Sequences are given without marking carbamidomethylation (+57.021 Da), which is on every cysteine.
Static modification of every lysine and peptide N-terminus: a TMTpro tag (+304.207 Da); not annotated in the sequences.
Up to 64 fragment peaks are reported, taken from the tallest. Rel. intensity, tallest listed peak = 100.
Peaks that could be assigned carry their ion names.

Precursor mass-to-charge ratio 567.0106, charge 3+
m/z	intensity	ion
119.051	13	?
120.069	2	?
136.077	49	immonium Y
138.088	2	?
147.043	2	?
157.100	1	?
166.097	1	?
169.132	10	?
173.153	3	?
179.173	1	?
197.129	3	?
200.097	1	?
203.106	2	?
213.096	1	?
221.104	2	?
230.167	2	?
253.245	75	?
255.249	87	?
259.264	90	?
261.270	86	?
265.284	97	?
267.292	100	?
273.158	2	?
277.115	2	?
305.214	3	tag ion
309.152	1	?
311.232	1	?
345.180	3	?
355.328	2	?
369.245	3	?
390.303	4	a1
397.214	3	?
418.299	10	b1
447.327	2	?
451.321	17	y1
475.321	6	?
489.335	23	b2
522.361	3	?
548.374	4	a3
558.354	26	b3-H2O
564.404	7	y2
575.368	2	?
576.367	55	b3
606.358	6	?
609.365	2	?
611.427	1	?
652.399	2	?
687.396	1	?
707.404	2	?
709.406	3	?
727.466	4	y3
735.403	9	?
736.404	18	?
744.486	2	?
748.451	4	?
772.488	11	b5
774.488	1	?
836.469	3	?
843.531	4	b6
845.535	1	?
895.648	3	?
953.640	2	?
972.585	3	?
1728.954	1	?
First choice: LASPVAEYLK [almost certain, 99%]
Modified residues: only the fixed ones
Theoretical neutral mass: 1698.0213 Da
Error: -6.7 ppm
Matched intensity: 24%
Backbone bonds with an ion: 8 of 9
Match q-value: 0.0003
From protein: Adenylyl cyclase-associated protein (Cap1, G3HN88)
Measured neutral mass: 1698.010 Da
Peptide ends: one end was not made by the enzyme

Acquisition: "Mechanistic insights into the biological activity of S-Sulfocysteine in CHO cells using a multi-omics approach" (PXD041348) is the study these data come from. Taxon: Cricetulus griseus. Experimental condition: run type: fraction series; strain: CHO-K1 GS; material: cells; extract: tryptic peptides, high pH reversed-phase fraction; fraction: fraction 3. Proteolysis was carried out with trypsin. The experiment used timsTOF Pro as its mass spectrometer.